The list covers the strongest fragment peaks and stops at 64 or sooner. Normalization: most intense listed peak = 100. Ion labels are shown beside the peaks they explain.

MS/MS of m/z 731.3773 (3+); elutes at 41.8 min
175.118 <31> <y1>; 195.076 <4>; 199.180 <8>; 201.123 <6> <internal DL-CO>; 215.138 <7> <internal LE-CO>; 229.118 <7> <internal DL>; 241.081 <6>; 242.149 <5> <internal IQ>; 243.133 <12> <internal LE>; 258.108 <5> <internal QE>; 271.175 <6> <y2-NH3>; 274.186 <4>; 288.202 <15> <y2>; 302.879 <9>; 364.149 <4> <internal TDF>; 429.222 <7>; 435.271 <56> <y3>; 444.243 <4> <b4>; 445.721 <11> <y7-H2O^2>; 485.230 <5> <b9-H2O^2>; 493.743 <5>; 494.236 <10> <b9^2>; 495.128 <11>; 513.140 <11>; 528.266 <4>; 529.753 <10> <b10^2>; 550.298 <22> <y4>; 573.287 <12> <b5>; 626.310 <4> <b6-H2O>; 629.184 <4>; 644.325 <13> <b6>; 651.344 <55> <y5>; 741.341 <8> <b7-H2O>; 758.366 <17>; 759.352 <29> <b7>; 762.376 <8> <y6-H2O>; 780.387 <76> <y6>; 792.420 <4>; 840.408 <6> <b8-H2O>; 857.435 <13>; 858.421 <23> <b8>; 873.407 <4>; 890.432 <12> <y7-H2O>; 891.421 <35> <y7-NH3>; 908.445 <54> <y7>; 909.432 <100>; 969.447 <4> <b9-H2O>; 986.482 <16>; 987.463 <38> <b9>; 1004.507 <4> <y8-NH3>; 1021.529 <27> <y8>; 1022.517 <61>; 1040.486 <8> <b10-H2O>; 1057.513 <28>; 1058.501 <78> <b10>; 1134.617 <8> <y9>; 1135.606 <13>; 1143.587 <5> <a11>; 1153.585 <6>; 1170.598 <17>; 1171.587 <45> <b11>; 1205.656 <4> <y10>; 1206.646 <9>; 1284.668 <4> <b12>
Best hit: KSDLEAN[Deamidated]VEALIQETDFLR, 0.55; alternatively KSDLEANVEALIQETDFLR selected as M+1, 0.10
The 1 Da shift has two readings: isotope or deamidation.
Measured neutral mass: 2191.110 Da

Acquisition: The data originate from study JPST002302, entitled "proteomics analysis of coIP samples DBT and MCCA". Sample from Mus musculus. The sample: treatment: anti-MCCA antibody pull-down. Proteins were proteolysed with trypsin. The spectra come from Q Exactive, and fragmentation was by HCD.